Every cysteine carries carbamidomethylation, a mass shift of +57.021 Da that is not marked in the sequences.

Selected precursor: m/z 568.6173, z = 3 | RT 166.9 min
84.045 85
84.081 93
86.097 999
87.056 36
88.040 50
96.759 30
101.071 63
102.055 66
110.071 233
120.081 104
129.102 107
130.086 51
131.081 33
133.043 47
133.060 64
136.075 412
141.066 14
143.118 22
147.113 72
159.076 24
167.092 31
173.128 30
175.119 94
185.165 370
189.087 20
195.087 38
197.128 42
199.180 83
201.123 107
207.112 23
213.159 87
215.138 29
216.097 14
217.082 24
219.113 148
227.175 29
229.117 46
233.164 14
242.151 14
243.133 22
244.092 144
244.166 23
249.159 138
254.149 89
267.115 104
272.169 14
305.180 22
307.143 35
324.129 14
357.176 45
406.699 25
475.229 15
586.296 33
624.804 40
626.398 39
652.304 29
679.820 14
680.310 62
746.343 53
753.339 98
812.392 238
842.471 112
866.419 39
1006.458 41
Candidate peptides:
1. VLDQLEGHPEFYTR | confident, 99%
Theoretical neutral mass: 1702.8315 Da
Error: -0.8 ppm
Share of listed intensity explained: 65%
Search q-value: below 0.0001
Protein: Gamma-glutamylcyclotransferase family protein (TRIADDRAFT_17273, B3RQ82)
Protein positions: 74-87
Observed mass: 1702.830 Da
Order not shown by the fragments: V1-L2, D3-Q4, L5-G7, P9-E10, F11-T13
Annotated peaks: 84.045 -> imm E-H2O, 86.097 -> imm L/I, 88.040 -> imm D, 101.071 -> imm Q, 102.055 -> imm E, 110.071 -> imm H, 120.081 -> imm F, 136.075 -> imm Y, 167.092 -> int GH-CO, 175.119 -> y1, 185.165 -> a2, 195.087 -> int GH, 201.123 -> int LD-CO, 213.159 -> b2, 215.138 -> int LE-CO, 216.097 -> int DQ-CO, 229.117 -> int LD, 242.151 -> int QL, 243.133 -> int LE, 244.092 -> int DQ, 324.129 -> int EGH, 357.176 -> int LDQ, 406.699 -> y6++, 475.229 -> y7++, 586.296 -> y4, 624.804 -> y10++, 679.820 -> y11-H2O++, 746.343 -> y12++, 812.392 -> y6

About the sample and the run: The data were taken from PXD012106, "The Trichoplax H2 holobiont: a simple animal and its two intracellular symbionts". Sample organism: Trichoplax sp. H2. Sample conditions: material: whole animals. Protease: trypsin. MS/MS on Q Exactive, fragmentation by HCD.